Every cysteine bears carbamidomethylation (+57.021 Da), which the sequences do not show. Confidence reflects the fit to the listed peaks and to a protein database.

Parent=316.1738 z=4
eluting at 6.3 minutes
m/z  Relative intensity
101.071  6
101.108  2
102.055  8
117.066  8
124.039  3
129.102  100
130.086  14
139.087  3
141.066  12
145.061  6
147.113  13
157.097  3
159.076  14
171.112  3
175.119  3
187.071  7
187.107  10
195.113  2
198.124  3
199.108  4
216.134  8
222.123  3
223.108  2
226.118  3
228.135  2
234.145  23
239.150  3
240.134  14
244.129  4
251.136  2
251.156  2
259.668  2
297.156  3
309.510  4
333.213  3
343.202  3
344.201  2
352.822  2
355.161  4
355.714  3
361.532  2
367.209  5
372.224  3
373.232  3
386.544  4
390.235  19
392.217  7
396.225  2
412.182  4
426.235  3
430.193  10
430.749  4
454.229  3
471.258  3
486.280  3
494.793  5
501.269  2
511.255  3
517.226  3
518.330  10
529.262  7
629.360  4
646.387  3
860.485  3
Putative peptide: SGEKDVQKGVSK (0.99)
Mods: none; Precursor mass error: -1.0 ppm; Bond coverage: 11 of 11; Taxon: Homo sapiens; Residues the ladder does not order: none
Fragment ions:
| m/z | ion |
|---|---|
| 101.071 | imm(Q) |
| 101.108 | imm(K) |
| 102.055 | imm(E) |
| 117.066 | a2 |
| 129.102 | y1-H2O |
| 130.086 | y1-NH3 |
| 145.061 | b2 |
| 147.113 | y1 |
| 187.107 | y4-NH3 2+ |
| 216.134 | y6 3+ |
| 226.118 | int. GVS-H2O |
| 234.145 | y2 |
| 244.129 | int. GVS |
| 251.156 | y5-NH3 2+ |
| 259.668 | y5 2+ |
| 333.213 | y3 |
| 372.224 | y4-H2O |
| 373.232 | y7 2+ |
| 390.235 | y4 |
| 392.217 | y11 3+ |
| 430.193 | int. GEKD |
| 430.749 | y8 2+ |
| 471.258 | int. KDVQ |
| 486.280 | y9-NH3 2+ |
| 494.793 | y9 2+ |
| 517.226 | b5 |
| 518.330 | y5 |
| 629.360 | y6-NH3 |
| 646.387 | y6 |
| 860.485 | y8 |

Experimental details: Source species: Homo sapiens. Recorded for this sample: material: ejaculated spermatozoa. Fragmentation mode: HCD.